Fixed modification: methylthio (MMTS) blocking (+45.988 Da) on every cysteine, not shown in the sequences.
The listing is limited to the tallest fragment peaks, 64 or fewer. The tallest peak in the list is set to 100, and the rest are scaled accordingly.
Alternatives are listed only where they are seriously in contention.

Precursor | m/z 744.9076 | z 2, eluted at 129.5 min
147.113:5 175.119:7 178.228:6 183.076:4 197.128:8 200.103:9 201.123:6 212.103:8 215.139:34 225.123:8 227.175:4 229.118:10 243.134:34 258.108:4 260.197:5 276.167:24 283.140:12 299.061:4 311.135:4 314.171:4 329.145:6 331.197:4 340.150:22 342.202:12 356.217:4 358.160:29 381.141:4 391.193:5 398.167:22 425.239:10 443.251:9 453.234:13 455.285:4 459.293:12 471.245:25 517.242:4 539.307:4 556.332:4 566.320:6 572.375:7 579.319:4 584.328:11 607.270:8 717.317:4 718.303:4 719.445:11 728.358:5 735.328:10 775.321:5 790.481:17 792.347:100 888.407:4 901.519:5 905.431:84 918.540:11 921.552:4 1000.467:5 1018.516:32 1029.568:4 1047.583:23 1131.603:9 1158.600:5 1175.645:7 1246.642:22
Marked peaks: 147.113 -> y1, 215.139 -> a2, 225.123 -> b2-H2O, 243.134 -> b2, 260.197 -> y2, 311.135 -> int EAQ-H2O, 314.171 -> b3, 329.145 -> int EAQ, 459.293 -> y4, 572.375 -> y5, 579.319 -> y10-H2O 2+, 719.445 -> y6, 790.481 -> y7, 901.519 -> y8-NH3, 918.540 -> y8, 1029.568 -> y9-H2O, 1047.583 -> y9, 1175.645 -> y10
Putative peptide: LEAQEQAFLAQLK 99%
PTMs: none
Molecular formula: C67H109N17O21
Calculated mass: 1487.7984 Da
Share of listed intensity explained: 25%
Cleavages seen: 10 of 12
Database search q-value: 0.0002
Source protein: G patch domain-containing protein 4 (Gpatch4, Q3TFK5)
Location: 174-186
Protein's organism: Mus musculus
Measured neutral mass: 1487.801 Da
Another precursor seems to contribute: EIDLLLGQTDDTR, charge 2, m/z 744.88; its peaks: 175.119 -> y1, 276.167 -> y2, 358.160 -> b3, 391.193 -> y3, 471.245 -> b4, 584.328 -> b5, 607.270 -> y5, 735.328 -> y6, 792.347 -> y7, 905.431 -> y8, 1018.516 -> y9, 1131.603 -> y10

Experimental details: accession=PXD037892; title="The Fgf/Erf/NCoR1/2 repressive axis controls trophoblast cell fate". Taxon: Mus musculus. The sample: strain: TSGFP trophoblast stem cell line; material: trophoblast stem cells; genotype: Tbl1x-3xFlag overexpression; treatment: PD0325901; dose: 3 µM; extract: anti-FLAG co-immunoprecipitation of nuclear extract, on-bead digest; method: Orbitrap Fusion Lumos. The sample was digested using trypsin. Method used for fragmentation: HCD.